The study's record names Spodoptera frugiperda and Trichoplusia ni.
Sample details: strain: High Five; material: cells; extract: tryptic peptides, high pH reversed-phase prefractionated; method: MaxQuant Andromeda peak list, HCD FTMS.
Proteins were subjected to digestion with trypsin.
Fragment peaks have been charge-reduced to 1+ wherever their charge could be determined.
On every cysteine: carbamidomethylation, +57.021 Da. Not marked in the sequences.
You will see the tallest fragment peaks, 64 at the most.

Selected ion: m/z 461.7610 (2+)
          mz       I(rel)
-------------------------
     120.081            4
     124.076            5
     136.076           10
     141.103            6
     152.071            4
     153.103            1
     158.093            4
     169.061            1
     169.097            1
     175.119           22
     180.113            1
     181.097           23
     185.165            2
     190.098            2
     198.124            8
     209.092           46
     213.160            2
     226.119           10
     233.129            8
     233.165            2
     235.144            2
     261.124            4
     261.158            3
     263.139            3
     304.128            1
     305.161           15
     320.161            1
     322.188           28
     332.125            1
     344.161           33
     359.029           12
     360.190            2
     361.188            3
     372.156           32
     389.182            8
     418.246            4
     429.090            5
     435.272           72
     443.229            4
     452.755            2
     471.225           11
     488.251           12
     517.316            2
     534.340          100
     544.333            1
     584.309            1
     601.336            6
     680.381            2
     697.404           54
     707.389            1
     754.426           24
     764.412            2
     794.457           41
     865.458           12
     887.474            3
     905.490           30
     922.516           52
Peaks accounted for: 175.119: y1 +R, 322.188: y2 +F, 435.272: y3 +L, 534.340: y4 +V, 697.404: y5 +Y, 794.457: y6 +P, 226.119: b2 +QP, 389.182: b3 +Y, 488.251: b4 +V, 601.336: b5 +L, 158.093: y1-NH3, 305.161: y2-NH3, 418.246: y3-NH3, 517.316: y4-NH3, 680.381: y5-NH3, 209.092: b2-NH3, 372.156: b3-NH3, 471.225: b4-NH3, 584.309: b5-NH3, 198.124: a2, 361.188: a3, 452.755: precursor-H2O^2, 922.516: precursor, 185.165: internal-VL-CO, 213.160: internal-VL, 233.129: internal-PY-CO, 233.165: internal-LF-CO, 235.144: internal-YV-CO, 261.124: internal-PY, 261.158: internal-LF, 263.139: internal-YV, 360.190: internal-PYV, 120.081: imm. F, 136.076: imm. Y
Ranking:
  QPYVLFR | 75%